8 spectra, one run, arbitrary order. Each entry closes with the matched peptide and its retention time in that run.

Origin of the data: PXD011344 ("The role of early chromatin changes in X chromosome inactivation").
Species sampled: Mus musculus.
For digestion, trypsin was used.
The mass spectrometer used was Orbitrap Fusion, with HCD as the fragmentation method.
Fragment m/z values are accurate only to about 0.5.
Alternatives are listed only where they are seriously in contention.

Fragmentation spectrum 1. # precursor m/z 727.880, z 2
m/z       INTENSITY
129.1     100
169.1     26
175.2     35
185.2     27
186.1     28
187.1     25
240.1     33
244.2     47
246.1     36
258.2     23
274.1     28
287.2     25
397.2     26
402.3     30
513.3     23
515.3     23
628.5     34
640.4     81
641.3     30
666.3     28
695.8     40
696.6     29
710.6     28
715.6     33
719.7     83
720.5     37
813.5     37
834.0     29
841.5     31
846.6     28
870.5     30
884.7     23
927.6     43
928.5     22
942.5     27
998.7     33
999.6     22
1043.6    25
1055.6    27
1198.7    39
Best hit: GQTLQSSIPSPDPK (confidence 99%)
Fragment ions: 244.2 is y2, 640.4 is y6, 927.6 is y9, 1055.6 is y10, 186.1 is b2, 287.2 is b3, 129.1 is y1-H2O, 169.1 is b2-NH3, 641.3 is y6 13C, 928.5 is y9 13C
RT (min): 32.1

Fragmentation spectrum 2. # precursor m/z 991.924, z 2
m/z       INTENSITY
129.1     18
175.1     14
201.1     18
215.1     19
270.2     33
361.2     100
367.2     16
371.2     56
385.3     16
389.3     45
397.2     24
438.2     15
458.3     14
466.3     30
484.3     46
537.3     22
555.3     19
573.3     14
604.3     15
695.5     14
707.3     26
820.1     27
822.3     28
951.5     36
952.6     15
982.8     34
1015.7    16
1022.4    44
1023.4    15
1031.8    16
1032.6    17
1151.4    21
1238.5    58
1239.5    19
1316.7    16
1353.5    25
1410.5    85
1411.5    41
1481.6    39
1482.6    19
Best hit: STVTLAGDSEAEDCAGDWR (confidence 99%)
Fragment ions: 175.1 is y1, 361.2 is y2, 604.3 is y5, 707.3 is y6, 822.3 is y7, 951.5 is y8, 1022.4 is y9, 1151.4 is y10, 1238.5 is y11, 1353.5 is y12, 1410.5 is y13, 1481.6 is y14, 389.3 is b4, 573.3 is b6, 1032.6 is b11, 458.3 is y3-H2O, 270.2 is b3-H2O, 371.2 is b4-H2O, 484.3 is b5-H2O, 555.3 is b6-H2O, 982.8 is parent-H2O 2+, 952.6 is y8 13C, 1023.4 is y9 13C, 1239.5 is y11 13C, 1411.5 is y13 13C, 1482.6 is y14 13C
RT (min): 52.9

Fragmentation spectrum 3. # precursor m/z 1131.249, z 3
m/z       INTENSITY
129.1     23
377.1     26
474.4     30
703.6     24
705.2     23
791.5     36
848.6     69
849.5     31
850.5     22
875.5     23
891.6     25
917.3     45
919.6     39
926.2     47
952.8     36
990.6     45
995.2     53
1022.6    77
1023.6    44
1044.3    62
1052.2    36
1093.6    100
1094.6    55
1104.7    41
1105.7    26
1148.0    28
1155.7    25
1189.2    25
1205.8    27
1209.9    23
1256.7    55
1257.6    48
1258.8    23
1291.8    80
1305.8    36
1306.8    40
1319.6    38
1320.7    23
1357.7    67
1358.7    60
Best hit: LLLLHDADVNSQSATGNTALTYACAGGFIDIVK (confidence 99%)
Fragment ions: 474.4 is y4, 791.5 is y7, 848.6 is y8, 919.6 is y9, 1022.6 is y10, 1093.6 is y11, 1256.7 is y12, 1357.7 is y13, 891.6 is b8, 990.6 is b9, 1104.7 is b10, 1319.6 is b12, 875.5 is b17 2+, 926.2 is b18 2+, 129.1 is y1-H2O, 952.8 is b19-H2O 2+, 849.5 is y8 13C, 1023.6 is y10 13C, 1094.6 is y11 13C, 1105.7 is b10 13C, 1257.6 is y12 13C, 1320.7 is b12 13C, 1358.7 is y13 13C
RT (min): 101.2

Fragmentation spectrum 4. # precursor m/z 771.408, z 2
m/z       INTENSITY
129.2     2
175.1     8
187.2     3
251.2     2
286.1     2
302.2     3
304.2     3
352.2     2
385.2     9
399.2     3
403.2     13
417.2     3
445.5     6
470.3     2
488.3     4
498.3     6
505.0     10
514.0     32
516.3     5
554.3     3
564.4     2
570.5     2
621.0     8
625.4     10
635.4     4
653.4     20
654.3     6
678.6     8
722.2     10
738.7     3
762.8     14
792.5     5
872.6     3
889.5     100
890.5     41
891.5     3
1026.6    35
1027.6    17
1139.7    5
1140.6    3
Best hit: VSDTIHPNNYLIR (confidence 99%)
Fragment ions: 175.1 is y1, 564.4 is y4, 792.5 is y6, 889.5 is y7, 445.5 is y7 2+, 1026.6 is y8, 514.0 is y8 2+, 1139.7 is y9, 570.5 is y9 2+, 621.0 is y10 2+, 722.2 is y12 2+, 187.2 is b2, 302.2 is b3, 403.2 is b4, 516.3 is b5, 653.4 is b6, 872.6 is y7-NH3, 385.2 is b4-H2O, 498.3 is b5-H2O, 635.4 is b6-H2O, 488.3 is a5, 625.4 is a6, 678.6 is y5 or y11 2+, 762.8 is parent-H2O 2+, 654.3 is b6 13C, 890.5 is y7 13C, 1027.6 is y8 13C, 1140.6 is y9 13C
RT (min): 31.8

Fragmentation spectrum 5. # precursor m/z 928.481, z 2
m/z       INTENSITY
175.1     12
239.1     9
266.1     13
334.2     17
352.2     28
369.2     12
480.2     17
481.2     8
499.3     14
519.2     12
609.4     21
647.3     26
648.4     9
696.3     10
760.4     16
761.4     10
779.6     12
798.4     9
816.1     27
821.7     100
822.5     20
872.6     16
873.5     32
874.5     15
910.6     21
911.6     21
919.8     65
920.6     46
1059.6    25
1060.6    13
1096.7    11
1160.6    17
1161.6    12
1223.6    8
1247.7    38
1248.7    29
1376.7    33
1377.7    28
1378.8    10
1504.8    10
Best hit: ITHQESTSVLLQQSER (confidence 99%)
Fragment ions: 175.1 is y1, 519.2 is y4, 647.3 is y5, 760.4 is y6, 873.5 is y7, 1059.6 is y9, 1160.6 is y10, 1247.7 is y11, 1376.7 is y12, 1504.8 is y13, 821.7 is y14 2+, 352.2 is b3, 480.2 is b4, 609.4 is b5, 696.3 is b6, 1096.7 is b10, 334.2 is b3-H2O, 919.8 is parent-H2O 2+, 648.4 is y5 13C, 761.4 is y6 13C, 874.5 is y7 13C, 1060.6 is y9 13C, 1161.6 is y10 13C, 1248.7 is y11 13C, 1377.7 is y12 13C
RT (min): 16.3

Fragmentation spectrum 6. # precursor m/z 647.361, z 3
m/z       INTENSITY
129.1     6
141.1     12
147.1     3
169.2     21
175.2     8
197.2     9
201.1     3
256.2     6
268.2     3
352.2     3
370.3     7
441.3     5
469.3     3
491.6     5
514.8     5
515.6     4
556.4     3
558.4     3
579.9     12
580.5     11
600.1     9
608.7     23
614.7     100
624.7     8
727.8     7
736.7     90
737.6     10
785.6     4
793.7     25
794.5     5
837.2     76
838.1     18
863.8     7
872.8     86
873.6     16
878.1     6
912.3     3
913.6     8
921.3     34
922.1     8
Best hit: VPASNPTDITFLKPQRR (confidence 99%)
Fragment ions: 175.2 is y1, 556.4 is y4, 579.9 is y9 2+, 736.7 is y12 2+, 793.7 is y13 2+, 837.2 is y14 2+, 558.4 is y14 3+, 872.8 is y15 2+, 921.3 is y16 2+, 614.7 is y16 3+, 197.2 is b2, 268.2 is b3, 469.3 is b5, 169.2 is a2
RT (min): 32.8

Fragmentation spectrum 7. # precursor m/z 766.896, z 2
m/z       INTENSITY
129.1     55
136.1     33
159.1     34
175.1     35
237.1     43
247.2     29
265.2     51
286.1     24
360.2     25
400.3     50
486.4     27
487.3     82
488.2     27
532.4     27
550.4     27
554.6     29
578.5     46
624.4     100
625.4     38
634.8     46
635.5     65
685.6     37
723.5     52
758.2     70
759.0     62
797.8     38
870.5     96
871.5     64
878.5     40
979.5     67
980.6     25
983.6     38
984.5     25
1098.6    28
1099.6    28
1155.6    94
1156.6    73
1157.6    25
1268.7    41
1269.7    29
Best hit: YTIGDIFVHSPQR (confidence 99%)
Fragment ions: 175.1 is y1, 400.3 is y3, 487.3 is y4, 624.4 is y5, 723.5 is y6, 870.5 is y7, 983.6 is y8, 1098.6 is y9, 1155.6 is y10, 578.5 is y10 2+, 1268.7 is y11, 634.8 is y11 2+, 685.6 is y12 2+, 265.2 is b2, 550.4 is b5, 286.1 is y2-NH3, 247.2 is b2-H2O, 360.2 is b3-H2O, 532.4 is b5-H2O, 237.1 is a2, 758.2 is parent-H2O 2+, 488.2 is y4 13C, 625.4 is y5 13C, 871.5 is y7 13C, 984.5 is y8 13C, 1156.6 is y10 13C, 1269.7 is y11 13C
RT (min): 52.4

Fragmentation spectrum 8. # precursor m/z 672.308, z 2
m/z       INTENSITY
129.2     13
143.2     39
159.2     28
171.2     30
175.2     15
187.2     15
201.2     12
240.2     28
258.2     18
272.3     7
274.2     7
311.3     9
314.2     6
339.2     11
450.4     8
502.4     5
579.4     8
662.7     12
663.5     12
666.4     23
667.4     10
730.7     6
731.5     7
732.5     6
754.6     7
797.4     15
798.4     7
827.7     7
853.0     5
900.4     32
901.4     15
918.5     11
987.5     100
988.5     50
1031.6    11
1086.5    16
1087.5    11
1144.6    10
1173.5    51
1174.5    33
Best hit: AVSVSCMSEFQR (confidence 99%)
Fragment ions: 175.2 is y1, 450.4 is y3, 579.4 is y4, 666.4 is y5, 797.4 is y6, 900.4 is y7, 987.5 is y8, 1086.5 is y9, 1173.5 is y10, 171.2 is b2, 258.2 is b3, 240.2 is b3-H2O, 339.2 is b4-H2O, 143.2 is a2, 667.4 is y5 13C, 798.4 is y6 13C, 901.4 is y7 13C, 988.5 is y8 13C, 1087.5 is y9 13C, 1174.5 is y10 13C
RT (min): 43.8